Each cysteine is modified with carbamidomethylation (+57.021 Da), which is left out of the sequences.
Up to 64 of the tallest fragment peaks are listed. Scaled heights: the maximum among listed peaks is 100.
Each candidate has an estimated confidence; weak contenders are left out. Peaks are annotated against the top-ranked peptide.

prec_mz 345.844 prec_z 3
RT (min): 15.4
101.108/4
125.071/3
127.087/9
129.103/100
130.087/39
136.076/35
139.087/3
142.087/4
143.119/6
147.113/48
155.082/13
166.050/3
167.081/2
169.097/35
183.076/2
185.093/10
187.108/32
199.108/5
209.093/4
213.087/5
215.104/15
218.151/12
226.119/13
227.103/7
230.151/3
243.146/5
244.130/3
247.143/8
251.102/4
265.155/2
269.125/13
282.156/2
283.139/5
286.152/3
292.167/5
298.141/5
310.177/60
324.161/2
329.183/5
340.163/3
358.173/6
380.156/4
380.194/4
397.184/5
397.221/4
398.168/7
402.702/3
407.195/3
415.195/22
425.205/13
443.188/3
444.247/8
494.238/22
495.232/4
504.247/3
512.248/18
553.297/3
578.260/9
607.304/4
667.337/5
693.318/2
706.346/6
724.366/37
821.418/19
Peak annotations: 147.113 [y(1)], 310.177 [y(2)], 425.205 [y(3)], 553.297 [y(4)], 667.337 [y(5)], 724.366 [y(6)], 821.418 [y(7)], 215.104 [b(2)], 129.103 [y(1)-H2O], 130.087 [y(1)-NH3], 292.167 [y(2)-H2O], 407.195 [y(3)-H2O], 402.702 [y(7)-NH3 2+], 187.108 [a(2)], 127.087 [int. PG-CO], 155.082 [int. PG], 185.093 [int. DP-CO], 213.087 [int. DP], 243.146 [int. NK], 244.130 [int. KD], 269.125 [int. PGN], 358.173 [int. NKD], 397.221 [int. PGNK], 415.195 [int. GNKD], 512.248 [int. PGNKD], 101.108 [imm. K], 136.076 [imm. Y]
Best hit: VDPGNKDYK
Confidence: confident
Intensity explained: 70%; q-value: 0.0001

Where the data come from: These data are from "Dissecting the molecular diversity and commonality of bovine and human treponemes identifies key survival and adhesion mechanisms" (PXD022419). Sample details: organism: Treponema sp. T19; material: cell pellet. Protease for the digest: trypsin. The instrument used was Q Exactive.